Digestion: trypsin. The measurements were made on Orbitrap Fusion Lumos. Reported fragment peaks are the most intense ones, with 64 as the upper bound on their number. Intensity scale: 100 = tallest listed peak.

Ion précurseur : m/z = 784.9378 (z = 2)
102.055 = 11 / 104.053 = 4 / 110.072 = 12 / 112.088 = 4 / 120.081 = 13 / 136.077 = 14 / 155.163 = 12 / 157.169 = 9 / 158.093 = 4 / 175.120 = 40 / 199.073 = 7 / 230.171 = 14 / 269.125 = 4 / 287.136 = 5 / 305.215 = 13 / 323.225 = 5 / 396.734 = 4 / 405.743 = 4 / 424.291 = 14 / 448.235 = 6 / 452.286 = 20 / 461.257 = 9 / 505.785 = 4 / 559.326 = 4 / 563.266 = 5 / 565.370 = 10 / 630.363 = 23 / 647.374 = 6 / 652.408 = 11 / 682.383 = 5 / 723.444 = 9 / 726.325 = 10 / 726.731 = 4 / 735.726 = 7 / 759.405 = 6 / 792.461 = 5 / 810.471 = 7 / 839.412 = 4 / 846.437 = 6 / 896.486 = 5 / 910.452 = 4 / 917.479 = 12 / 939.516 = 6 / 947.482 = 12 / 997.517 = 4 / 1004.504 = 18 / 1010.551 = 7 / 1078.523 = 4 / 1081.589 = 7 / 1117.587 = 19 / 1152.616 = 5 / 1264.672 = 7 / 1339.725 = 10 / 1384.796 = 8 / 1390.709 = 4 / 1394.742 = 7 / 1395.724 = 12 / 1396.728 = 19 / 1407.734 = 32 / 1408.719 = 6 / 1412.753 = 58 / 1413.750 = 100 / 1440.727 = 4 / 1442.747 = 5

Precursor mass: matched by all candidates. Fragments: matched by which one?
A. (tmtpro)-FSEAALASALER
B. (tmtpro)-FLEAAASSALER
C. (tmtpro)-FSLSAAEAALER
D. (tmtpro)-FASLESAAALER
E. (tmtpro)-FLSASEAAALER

(E)
b and y ions with a match: 6 for A, 8 for B, 12 for C, 12 for D and 18 for E.

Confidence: 99%
Peaks accounted for: 175.120 [y1], 559.326 [y5], 630.363 [y6], 759.405 [y7], 846.437 [y8], 917.479 [y9], 1004.504 [y10], 1117.587 [y11], 452.286 [b1], 565.370 [b2], 652.408 [b3], 723.444 [b4], 810.471 [b5], 939.516 [b6], 1010.551 [b7], 1081.589 [b8], 1152.616 [b9], 1394.742 [b11], 158.093 [y1-NH3], 287.136 [y2-NH3], 792.461 [b5-H2O], 424.291 [a1], 102.055 [imm. E], 112.088 [imm. R-NH3], 120.081 [imm. F], 305.215 [intact tag]